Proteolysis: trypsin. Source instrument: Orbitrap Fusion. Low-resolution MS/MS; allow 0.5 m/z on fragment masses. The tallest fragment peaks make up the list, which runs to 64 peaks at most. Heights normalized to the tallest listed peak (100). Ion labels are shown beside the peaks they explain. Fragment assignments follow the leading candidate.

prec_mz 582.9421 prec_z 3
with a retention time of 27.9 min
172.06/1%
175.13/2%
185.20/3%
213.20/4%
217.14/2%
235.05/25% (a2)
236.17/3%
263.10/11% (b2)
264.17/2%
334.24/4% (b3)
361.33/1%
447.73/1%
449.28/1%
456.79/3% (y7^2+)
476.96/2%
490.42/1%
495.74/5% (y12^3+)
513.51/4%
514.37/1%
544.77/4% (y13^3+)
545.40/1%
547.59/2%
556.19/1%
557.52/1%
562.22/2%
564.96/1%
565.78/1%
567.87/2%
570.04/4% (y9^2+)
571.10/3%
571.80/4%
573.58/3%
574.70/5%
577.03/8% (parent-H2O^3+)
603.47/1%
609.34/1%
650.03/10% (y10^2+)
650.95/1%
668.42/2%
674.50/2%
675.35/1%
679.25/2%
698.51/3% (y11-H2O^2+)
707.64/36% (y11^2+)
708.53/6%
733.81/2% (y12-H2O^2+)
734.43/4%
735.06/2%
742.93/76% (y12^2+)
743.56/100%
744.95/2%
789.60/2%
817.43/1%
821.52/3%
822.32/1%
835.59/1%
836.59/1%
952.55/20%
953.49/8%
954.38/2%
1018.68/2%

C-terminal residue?
The residue is lysine (K).

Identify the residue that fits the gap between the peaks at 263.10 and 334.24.
Here the gap is 71.14, a match for alanine (A) with its residue mass of 71.04.

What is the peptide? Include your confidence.
DFADC[Carbamidomethyl]LIEDHDIRK
Confidence: near certain, 99%

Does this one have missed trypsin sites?
1 altogether: after R13.